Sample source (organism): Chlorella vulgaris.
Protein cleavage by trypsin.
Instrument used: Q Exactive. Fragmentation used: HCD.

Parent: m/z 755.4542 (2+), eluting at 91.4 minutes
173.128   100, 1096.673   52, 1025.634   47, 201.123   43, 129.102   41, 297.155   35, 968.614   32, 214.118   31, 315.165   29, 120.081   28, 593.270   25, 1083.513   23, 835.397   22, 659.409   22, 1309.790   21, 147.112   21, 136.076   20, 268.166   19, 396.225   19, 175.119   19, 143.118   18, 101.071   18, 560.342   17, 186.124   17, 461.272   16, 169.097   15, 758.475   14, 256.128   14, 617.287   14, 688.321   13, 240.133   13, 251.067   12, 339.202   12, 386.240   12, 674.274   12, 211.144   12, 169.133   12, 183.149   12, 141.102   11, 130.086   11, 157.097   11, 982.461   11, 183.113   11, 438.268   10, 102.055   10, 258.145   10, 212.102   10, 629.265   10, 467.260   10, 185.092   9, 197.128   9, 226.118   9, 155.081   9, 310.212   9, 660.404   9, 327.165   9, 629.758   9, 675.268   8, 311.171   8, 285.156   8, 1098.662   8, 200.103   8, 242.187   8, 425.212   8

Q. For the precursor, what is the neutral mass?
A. From (m/z − 1.00728) × 2 we get 1508.894 Da.

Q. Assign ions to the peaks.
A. 147.112 y1 +K | 461.272 y4 +NTV | 560.342 y5 +V | 659.409 y6 +V | 758.475 y7 +V | 968.614 y9 +PL | 1025.634 y10 +G | 1096.673 y11 +A | 1309.790 y14 +GGV | 201.123 b2 +TV | 258.145 b3 +G | 315.165 b4 +G | 129.102 y1-18 | 130.086 y1-17 | 183.113 b2-18 | 240.133 b3-18 | 297.155 b4-18 | 396.225 b5-18 | 467.260 b6-18 | 173.128 a2 | 155.081 internal-GP | 157.097 internal-VG | 183.149 internal-PL-28 | 186.124 internal-VN-28 | 211.144 internal-PL | 214.118 internal-VN | 226.118 internal-AGP | 268.166 internal-GPL | 285.156 internal-GGVA | 310.212 internal-PLV | 339.202 internal-AGPL

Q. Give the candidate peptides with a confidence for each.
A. TVGGVAGPLVVVNTVK (very high)
Probably co-isolated: GAAGGLTFFAPSEER (2+, m/z 755.37): 175.119 y1 | 200.103 b3 | 617.287 y5 | 688.321 y6 | 835.397 y7 | 982.461 y8 | 1083.513 y9